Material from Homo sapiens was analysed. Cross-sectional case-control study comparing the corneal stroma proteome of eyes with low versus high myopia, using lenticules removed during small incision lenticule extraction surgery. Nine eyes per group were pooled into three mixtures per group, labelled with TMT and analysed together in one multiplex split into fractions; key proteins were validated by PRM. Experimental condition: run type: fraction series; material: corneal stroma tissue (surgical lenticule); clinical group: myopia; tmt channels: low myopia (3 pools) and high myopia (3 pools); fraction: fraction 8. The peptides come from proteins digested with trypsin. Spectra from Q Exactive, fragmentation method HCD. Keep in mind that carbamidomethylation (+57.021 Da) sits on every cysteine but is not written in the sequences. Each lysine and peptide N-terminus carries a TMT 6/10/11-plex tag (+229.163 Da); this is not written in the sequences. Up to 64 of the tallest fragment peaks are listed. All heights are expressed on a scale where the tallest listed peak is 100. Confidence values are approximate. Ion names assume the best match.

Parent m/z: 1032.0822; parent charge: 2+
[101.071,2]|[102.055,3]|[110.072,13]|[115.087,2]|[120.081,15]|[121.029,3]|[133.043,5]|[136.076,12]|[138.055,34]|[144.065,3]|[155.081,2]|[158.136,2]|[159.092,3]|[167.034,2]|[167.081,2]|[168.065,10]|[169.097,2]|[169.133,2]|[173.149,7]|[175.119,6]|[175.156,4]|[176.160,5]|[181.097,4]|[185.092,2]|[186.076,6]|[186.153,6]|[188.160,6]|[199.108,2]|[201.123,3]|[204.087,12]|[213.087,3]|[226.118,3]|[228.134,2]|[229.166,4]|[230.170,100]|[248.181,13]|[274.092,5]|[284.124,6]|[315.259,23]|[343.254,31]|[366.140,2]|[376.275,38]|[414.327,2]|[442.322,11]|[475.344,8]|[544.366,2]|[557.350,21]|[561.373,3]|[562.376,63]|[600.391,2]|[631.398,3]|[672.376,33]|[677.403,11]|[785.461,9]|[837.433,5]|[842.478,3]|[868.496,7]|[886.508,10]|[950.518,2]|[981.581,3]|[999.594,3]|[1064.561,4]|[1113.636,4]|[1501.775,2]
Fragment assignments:
133.043: imm. C(cam)
228.134: internal IN
230.170: tag ion
315.259: a1
343.254: b1
376.275: y1
414.327: a2
442.322: b2
475.344: y2
544.366: y3-H2O
557.350: b3
562.376: y3
672.376: b4
677.403: y4
785.461: b5
837.433: y5
868.496: b6-H2O
886.508: b6
950.518: y6
981.581: b7-H2O
999.594: b7
1064.561: y7
1113.636: b8
1501.775: b11
Top candidate: IVDDLTINLCN(+0.98)SVK
ID confidence: fairly high
Mods: deamidation on N11 | Formula: C84[13C]8H157N19[15N]2O29S | Monoisotopic mass: 2062.1386 Da | Explained intensity: 64% | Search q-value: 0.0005 | Protein: Collagen alpha-1(XII) chain (COL12A1, Q99715) | Location: 1367-1380 | Precursor neutral mass: 2062.150 Da | Order taken from the database: none